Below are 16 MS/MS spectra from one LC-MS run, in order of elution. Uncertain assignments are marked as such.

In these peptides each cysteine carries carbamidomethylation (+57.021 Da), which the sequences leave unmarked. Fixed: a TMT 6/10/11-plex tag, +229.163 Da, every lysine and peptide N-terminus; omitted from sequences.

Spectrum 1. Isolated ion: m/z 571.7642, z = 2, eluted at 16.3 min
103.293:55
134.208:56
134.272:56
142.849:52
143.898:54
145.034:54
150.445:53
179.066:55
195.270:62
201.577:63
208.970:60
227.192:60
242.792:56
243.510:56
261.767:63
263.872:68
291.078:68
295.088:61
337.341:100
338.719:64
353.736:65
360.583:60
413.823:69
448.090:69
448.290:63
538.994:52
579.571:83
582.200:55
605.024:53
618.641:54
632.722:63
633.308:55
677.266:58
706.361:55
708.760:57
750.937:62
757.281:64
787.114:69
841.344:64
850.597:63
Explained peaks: nothing assigned
Likeliest peptide: no confident match
Neutral mass: 1141.514 Da

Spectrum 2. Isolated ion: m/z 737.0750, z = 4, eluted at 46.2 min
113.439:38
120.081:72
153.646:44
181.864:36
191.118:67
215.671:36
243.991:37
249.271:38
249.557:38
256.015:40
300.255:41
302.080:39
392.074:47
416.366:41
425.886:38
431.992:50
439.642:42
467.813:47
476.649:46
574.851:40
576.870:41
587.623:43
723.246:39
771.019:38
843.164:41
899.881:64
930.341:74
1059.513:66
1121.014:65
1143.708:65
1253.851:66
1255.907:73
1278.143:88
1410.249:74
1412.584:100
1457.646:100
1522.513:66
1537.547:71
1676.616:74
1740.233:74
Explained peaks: nothing assigned
Likeliest peptide: none found
Neutral mass: 2944.271 Da

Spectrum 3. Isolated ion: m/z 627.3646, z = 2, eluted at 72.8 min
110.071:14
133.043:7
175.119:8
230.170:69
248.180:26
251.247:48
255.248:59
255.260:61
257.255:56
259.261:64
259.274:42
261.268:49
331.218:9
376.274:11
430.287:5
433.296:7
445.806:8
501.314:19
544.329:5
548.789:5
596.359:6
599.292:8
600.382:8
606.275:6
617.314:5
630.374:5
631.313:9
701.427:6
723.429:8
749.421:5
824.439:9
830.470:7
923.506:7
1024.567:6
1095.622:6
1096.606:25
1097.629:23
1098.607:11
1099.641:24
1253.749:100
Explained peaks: 376.27 (y1 +K), 433.30 (y2 +G), 596.36 (y3 +Y), 824.44 (y5 +NN), 923.51 (y6 +V), 331.22 (b1 +T), 430.29 (b2 +V), 544.33 (b3 +N), 230.17 (tag ion)
Likeliest peptide: TVNNYGK
Match probability: 85%
Alternative assignments: none in contention
Chemical formula: C50[13C]8H94N12[15N]2O16
Monoisotopic mass: 1252.7181 Da
Mass error: -2.8 ppm
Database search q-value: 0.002
Neutral mass: 1252.715 Da

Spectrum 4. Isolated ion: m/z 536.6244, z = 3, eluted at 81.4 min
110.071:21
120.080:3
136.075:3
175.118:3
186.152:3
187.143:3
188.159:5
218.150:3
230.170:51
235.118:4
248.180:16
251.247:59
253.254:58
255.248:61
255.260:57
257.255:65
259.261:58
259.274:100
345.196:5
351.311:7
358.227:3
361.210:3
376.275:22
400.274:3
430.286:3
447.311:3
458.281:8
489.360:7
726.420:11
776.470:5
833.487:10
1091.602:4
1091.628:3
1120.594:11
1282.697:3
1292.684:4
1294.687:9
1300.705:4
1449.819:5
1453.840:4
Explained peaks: nothing assigned
Likeliest peptide: no reliable match
Neutral mass: 1606.851 Da

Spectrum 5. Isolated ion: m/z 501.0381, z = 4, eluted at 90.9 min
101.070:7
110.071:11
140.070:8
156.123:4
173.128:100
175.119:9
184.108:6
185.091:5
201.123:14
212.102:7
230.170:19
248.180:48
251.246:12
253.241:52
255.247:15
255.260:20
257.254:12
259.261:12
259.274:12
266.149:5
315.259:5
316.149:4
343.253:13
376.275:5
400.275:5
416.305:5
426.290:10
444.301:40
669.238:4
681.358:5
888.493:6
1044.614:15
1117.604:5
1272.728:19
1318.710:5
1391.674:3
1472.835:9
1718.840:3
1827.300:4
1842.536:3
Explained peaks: nothing assigned
Likeliest peptide: none found
Neutral mass: 2000.123 Da

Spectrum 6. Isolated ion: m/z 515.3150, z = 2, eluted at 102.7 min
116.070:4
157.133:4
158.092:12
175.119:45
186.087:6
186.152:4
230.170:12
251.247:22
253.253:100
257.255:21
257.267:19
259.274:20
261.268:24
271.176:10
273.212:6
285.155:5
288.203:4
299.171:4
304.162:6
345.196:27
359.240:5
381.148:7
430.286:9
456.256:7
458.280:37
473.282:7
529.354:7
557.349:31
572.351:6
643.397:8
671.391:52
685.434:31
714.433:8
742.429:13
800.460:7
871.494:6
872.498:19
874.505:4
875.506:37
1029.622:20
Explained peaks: 175.12 (y1 +R), 288.20 (y2 +L), 359.24 (y3 +A), 473.28 (y4 +N), 572.35 (y5 +V), 685.43 (y6 +L), 345.20 (b1 +D), 458.28 (b2 +L), 557.35 (b3 +V), 671.39 (b4 +N), 742.43 (b5 +A), 158.09 (y1-NH3), 271.18 (y2-NH3), 456.26 (y4-NH3), 430.29 (a2), 529.35 (a3), 643.40 (a4), 714.43 (a5), 1029.62 (p), 186.09 (NA internal), 285.16 (VNA internal), 299.17 (NAL internal), 230.17 (tag ion)
Likeliest peptide: DLVNALR
Match probability: 95%
Alternative assignments: none in contention
Chemical formula: C42[13C]4H81N12[15N]O13
Monoisotopic mass: 1028.6181 Da
Mass error: -2.6 ppm
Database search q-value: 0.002
Neutral mass: 1028.615 Da

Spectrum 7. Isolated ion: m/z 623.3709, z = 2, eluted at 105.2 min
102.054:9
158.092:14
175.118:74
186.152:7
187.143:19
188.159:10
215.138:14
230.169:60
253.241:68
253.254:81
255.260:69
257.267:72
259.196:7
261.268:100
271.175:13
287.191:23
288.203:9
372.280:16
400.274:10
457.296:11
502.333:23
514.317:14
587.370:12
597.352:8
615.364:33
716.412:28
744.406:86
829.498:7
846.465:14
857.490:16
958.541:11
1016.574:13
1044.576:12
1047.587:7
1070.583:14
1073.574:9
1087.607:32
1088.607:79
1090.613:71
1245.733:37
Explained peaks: 175.12 (y1 +R), 288.20 (y2 +L), 502.33 (y4 +IT), 846.47 (y8), 287.19 (b1 +G), 400.27 (b2 +L), 457.30 (b3 +G), 514.32 (b4 +G), 615.36 (b5 +T), 744.41 (b6 +E), 857.49 (b7 +I), 958.54 (b8 +T), 158.09 (y1-NH3), 271.18 (y2-NH3), 597.35 (b5-H2O), 259.20 (a1), 372.28 (a2), 587.37 (a5), 716.41 (a6), 829.50 (a7), 1245.73 (p), 102.05 (imm(E)), 230.17 (tag ion)
Likeliest peptide: GLGGTEITLR
Match probability: 99%
Alternative assignments: none in contention
Chemical formula: C51[13C]4H97N14[15N]O17
Monoisotopic mass: 1244.7291 Da
Mass error: -1.5 ppm
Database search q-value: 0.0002
Neutral mass: 1244.727 Da

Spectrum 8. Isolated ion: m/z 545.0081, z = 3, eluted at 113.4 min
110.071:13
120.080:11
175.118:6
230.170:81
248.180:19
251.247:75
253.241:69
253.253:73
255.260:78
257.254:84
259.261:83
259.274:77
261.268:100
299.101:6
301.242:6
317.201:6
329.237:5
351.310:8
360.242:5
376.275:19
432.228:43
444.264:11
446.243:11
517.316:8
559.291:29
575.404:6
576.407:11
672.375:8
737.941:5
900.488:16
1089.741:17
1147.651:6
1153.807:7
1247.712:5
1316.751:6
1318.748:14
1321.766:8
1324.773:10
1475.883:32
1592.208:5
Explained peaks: 376.28 (y1 +K), 329.24 (b1 +V), 444.26 (b2 +D), 559.29 (b3 +D), 672.38 (b4 +I), 900.49 (b6 +LD), 301.24 (a1), 230.17 (tag ion)
Likeliest peptide: VDDILDKK
Match probability: 90%
Alternative assignments: none in contention
Chemical formula: C65[13C]12H132N13[15N]3O21
Monoisotopic mass: 1632.0067 Da
Mass error: -2.6 ppm
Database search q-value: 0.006
Neutral mass: 1632.002 Da

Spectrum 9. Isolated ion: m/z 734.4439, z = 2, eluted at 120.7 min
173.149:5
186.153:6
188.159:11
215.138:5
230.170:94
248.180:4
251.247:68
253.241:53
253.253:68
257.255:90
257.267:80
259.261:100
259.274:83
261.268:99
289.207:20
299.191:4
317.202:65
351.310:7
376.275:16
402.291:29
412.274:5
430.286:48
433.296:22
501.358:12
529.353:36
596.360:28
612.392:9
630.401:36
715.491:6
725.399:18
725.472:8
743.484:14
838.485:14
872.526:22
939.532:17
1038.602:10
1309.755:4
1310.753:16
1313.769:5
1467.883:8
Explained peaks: 376.28 (y1 +K), 433.30 (y2 +G), 596.36 (y3 +Y), 725.40 (y4 +E), 838.49 (y5 +L), 939.53 (y6 +T), 1038.60 (y7 +V), 317.20 (b1 +S), 430.29 (b2 +I), 529.35 (b3 +V), 630.40 (b4 +T), 743.48 (b5 +L), 872.53 (b6 +E), 412.27 (b2-H2O), 612.39 (b4-H2O), 725.47 (b5-H2O), 289.21 (a1), 402.29 (a2), 501.36 (a3), 715.49 (a5), 1467.88 (p), 230.17 (tag ion)
Likeliest peptide: SIVTLEYGK
Match probability: 99%
Alternative assignments: none in contention
Chemical formula: C62[13C]8H116N12[15N]2O19
Monoisotopic mass: 1466.8750 Da
Mass error: -1.2 ppm
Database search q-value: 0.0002
Neutral mass: 1466.873 Da

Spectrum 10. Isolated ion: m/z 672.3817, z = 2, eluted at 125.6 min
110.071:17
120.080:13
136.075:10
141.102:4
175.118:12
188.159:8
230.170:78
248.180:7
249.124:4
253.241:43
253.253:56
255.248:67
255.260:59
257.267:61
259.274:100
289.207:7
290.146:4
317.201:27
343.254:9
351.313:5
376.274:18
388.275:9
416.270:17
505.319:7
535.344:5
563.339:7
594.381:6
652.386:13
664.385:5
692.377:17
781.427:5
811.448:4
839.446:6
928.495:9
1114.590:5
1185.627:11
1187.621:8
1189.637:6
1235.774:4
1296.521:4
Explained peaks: 376.27 (y1 +K), 505.32 (y2 +E), 652.39 (y3 +F), 781.43 (y4 +E), 928.50 (y5 +F), 317.20 (b1 +S), 416.27 (b2 +V), 563.34 (b3 +F), 692.38 (b4 +E), 839.45 (b5 +F), 289.21 (a1), 388.28 (a2), 535.34 (a3), 664.39 (a4), 811.45 (a5), 120.08 (imm(F)), 230.17 (tag ion)
Likeliest peptide: SVFEFEK
Match probability: 95%
Alternative assignments: none in contention
Chemical formula: C58[13C]8H100N10[15N]2O17
Monoisotopic mass: 1342.7538 Da
Mass error: -3.7 ppm
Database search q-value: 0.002
Neutral mass: 1342.749 Da

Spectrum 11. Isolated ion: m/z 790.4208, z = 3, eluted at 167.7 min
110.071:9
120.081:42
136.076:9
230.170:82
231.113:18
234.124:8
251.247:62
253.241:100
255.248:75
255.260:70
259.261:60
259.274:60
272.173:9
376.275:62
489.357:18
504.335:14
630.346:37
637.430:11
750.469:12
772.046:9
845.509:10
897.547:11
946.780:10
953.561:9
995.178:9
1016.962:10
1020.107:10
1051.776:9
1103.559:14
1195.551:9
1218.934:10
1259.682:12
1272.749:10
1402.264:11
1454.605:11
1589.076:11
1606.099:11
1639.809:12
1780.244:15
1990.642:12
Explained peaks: nothing assigned
Likeliest peptide: no peptide assigned
Neutral mass: 2368.241 Da

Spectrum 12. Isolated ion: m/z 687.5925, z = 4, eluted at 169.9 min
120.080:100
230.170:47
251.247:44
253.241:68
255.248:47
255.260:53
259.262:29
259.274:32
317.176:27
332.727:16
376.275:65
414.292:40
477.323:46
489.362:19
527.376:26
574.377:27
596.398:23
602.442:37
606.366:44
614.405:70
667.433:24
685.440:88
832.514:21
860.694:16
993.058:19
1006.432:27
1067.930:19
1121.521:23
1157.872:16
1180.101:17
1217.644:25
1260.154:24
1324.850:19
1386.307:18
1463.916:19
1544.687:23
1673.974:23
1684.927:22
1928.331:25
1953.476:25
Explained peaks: 376.28 (y1 +K), 477.32 (y2 +T), 606.37 (y3 +E), 414.29 (b2 +AI), 527.38 (b3 +I), 614.41 (b4 +S), 685.44 (b5 +A), 832.51 (b6 +F), 596.40 (b4-H2O), 667.43 (b5-H2O), 120.08 (imm(F)), 230.17 (tag ion)
Likeliest peptide: AIISAFQNSMDDFSQEQETK
Match probability: 90%
Alternative assignments: none in contention
Chemical formula: C113[13C]8H189N27[15N]2O41S
Monoisotopic mass: 2746.3526 Da
Mass error: -4.2 ppm
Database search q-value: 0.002
Neutral mass: 2746.341 Da

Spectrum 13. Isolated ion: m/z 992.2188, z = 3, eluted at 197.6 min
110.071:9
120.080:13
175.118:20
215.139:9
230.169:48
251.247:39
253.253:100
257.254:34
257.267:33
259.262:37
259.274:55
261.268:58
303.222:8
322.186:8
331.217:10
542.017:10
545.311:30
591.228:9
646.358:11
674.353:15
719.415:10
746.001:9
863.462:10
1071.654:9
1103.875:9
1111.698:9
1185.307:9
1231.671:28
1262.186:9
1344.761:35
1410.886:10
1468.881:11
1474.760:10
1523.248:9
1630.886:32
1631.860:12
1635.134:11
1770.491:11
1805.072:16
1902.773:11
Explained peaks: 175.12 (y1 +R), 719.42 (y6), 1231.67 (y11), 1344.76 (y12 +L), 331.22 (b1 +T), 545.31 (b3 +VD), 674.35 (b4 +E), 1630.89 (b10), 303.22 (a1), 646.36 (a4), 120.08 (imm(F)), 230.17 (tag ion)
Likeliest peptide: TVDELEKELDLPSSQLLGLFNR
Match probability: 90%
Alternative assignments: none in contention
Chemical formula: C127[13C]8H222N30[15N]2O42
Monoisotopic mass: 2973.6428 Da
Mass error: -2.8 ppm
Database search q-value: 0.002
Neutral mass: 2973.635 Da

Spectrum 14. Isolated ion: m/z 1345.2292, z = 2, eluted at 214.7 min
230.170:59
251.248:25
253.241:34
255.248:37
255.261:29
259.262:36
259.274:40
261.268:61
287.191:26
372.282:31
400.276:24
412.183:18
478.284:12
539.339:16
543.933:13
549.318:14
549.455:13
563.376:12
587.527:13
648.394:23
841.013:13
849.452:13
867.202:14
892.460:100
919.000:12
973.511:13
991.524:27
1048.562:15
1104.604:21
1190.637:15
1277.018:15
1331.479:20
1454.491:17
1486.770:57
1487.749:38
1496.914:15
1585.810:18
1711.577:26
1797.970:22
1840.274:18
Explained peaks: 549.32 (y5), 1486.77 (y14), 1585.81 (y15 +V), 1797.97 (y17 +VL), 287.19 (b1 +G), 400.28 (b2 +I), 648.39 (b4 +TF), 892.46 (b6 +ED), 991.52 (b7 +V), 1104.60 (b8 +L), 973.51 (b7-H2O), 372.28 (a2), 412.18 (PAEN internal), 230.17 (tag ion)
Likeliest peptide: GITFEDVLVPAENVLGQEGLGFR
Match probability: 90%
Alternative assignments: none in contention
Chemical formula: C119[13C]4H194N29[15N]O37
Monoisotopic mass: 2688.4326 Da
Mass error: +4.2 ppm
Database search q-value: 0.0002
Neutral mass: 2688.444 Da

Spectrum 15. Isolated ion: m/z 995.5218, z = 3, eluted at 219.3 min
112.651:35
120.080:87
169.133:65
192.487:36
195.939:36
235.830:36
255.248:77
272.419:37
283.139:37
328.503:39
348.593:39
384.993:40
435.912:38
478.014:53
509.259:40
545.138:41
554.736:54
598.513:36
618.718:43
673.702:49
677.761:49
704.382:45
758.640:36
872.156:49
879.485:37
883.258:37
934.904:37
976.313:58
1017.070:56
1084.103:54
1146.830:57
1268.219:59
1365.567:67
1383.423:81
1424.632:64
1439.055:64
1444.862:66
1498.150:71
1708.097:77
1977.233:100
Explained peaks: nothing assigned
Likeliest peptide: unidentified
Neutral mass: 2983.544 Da

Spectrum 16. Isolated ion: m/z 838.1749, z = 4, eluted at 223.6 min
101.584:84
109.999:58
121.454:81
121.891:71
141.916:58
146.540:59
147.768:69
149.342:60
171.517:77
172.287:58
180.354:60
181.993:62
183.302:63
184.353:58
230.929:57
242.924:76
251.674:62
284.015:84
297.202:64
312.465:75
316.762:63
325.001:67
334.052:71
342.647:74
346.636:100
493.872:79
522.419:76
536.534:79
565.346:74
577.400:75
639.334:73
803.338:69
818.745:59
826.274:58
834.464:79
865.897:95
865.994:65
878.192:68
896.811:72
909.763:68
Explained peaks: nothing assigned
Likeliest peptide: none found
Neutral mass: 3348.670 Da

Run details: The sample comes from Mytilus galloprovincialis. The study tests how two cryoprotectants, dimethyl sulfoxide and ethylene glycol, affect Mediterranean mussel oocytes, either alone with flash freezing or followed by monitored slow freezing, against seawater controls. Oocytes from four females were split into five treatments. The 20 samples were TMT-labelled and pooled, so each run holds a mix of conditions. Recorded for this sample: material: oocytes; multiplexed conditions: seawater control, DMSO 1.5 M, ethylene glycol 1.5 M, each cryoprotectant with flash freezing or monitored slow freezing; fraction: 5. The proteins were cleaved with trypsin. Analysis was carried out on LTQ Orbitrap Elite.